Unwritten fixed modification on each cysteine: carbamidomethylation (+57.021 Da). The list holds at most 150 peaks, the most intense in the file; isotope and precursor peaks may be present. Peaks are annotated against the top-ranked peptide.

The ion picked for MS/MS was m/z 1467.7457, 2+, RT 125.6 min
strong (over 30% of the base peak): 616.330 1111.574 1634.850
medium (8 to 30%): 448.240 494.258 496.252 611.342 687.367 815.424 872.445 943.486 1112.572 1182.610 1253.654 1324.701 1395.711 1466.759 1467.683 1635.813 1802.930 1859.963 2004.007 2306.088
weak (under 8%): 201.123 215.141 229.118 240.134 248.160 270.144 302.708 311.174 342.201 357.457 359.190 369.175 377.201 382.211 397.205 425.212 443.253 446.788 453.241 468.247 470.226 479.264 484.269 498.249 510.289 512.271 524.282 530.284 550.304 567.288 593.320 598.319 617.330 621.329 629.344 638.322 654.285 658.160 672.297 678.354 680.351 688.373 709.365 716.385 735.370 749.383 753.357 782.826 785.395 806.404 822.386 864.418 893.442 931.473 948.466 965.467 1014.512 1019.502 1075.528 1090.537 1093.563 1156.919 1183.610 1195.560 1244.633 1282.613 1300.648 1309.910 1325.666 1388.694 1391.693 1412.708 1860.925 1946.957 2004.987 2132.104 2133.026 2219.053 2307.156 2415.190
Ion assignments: 1111.574 y13, 616.330 y6, 1634.850 y20, 1182.610 y14, 687.367 y7, 1253.654 y15, 1112.572 y13 iso1, 872.445 y10, 1859.963 y23, 1324.701 y16, 1802.930 y22, 611.342 b6-H2O, 1395.711 y17, 2004.007 y25, 943.486 y11, 815.424 y9, 448.240 y4, 512.271 b5-H2O, 369.175 internal PAAE, 1282.613 b15-H2O, 617.330 y6 iso1, 377.201 y3, 1093.563 y13-H2O, 443.253 b4, 530.284 b5, 382.211 internal PAAAA, 248.160 y2, 598.319 y6-H2O, 1183.610 y14 iso1, 229.118 b2, 240.134 internal APA, 2132.104 y27, 215.141 internal IT, 1075.528 b12, 479.264 internal PAPAAA, 1014.512 y12, 359.190 y3-H2O, 311.174 internal APAA, 470.226 internal PAAET, 1300.648 b15, 342.201 b3, 785.395 b8-H2O, 425.212 internal PAAGGA, 629.344 b6, 931.473 b10, 716.385 b7, 688.373 y7 iso1, 201.123 a2
Best hit: N[Deamidated]LITSVSSGAGSGPAPAAAAAAPAAGGAAPAAETK (confident, 98%)
Formula: C124H204N36O46 | Calculated mass: 2933.4730 Da | Mass error: +1.3 ppm | Cleavages seen: 25 of 34 | Protein: Large ribosomal subunit protein P1 (rplp-1, P91913) | Observed mass: 2933.477 Da | Order taken from the database: N1-L2, G9-A10, G11-S12, P14-A15, P16-A18, G27-A28, P30-A31, T34-K35

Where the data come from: Species listed for the study: Caenorhabditis elegans and Homo sapiens. Enzyme: trypsin. Setup: Q Exactive HF, HCD.